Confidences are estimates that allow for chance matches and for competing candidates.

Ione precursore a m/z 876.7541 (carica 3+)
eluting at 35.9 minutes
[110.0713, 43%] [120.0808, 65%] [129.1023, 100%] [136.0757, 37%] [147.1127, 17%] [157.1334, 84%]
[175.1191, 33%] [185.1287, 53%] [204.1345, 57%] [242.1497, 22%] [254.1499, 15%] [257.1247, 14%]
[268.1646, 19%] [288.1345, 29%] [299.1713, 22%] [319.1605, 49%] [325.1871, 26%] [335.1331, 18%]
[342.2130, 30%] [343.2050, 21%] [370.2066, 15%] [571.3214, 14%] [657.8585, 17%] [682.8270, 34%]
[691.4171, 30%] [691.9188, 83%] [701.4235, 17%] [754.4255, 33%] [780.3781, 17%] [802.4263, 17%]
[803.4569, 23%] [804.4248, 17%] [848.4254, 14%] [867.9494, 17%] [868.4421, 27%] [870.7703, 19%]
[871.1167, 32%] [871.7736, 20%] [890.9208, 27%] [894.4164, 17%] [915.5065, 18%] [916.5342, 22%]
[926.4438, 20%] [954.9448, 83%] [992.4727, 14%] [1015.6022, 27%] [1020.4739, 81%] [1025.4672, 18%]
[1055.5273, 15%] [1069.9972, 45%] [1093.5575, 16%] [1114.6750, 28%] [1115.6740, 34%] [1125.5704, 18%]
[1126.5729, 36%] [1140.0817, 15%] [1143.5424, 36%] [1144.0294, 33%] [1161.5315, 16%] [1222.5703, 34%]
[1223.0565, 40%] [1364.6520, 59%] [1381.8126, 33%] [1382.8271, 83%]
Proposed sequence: ALGTFVMGAGLMDPNKMNSSSSLN(deam)GK
Probability correct: 99%
Modified residues: deamidation on N24 | Elemental formula: C110H182N30O38S3 | Monoisotopic mass: 2627.2393 Da | Mass error: +0.4 ppm | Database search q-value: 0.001 | Protein: Verru_Chthon cassette protein A (Amuc_0172, B2ULX2) | Species: Akkermansia muciniphila | Precursor neutral mass: 2627.240 Da
Ion assignments: 147.1127 y1, 204.1345 y2, 319.1605 y3, 780.3781 y8, 894.4164 y9, 1025.4672 y10, 1364.6520 y13, 682.8270 y13^2+, 890.9208 y17^2+, 926.4438 y18^2+, 954.9448 y19^2+, 1020.4739 y20^2+, 1069.9972 y21^2+, 1143.5424 y22^2+, 1222.5703 y24^2+, 185.1287 b2, 242.1497 b3, 848.4254 b9, 129.1023 y1-H2O, 325.1871 b4-H2O, 571.3214 b6-H2O, 157.1334 a2, 299.1713 internal GAGL, 120.0808 immonium F

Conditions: Species of origin: Akkermansia muciniphila ATCC BAA-835. Recorded for this sample: strain: MucT (ATCC BAA-835); material: cells; medium: basal medium; treatment: vehicle control; time: 21 h. Digestion protease: trypsin. Acquired on Orbitrap Exploris 480 with HCD.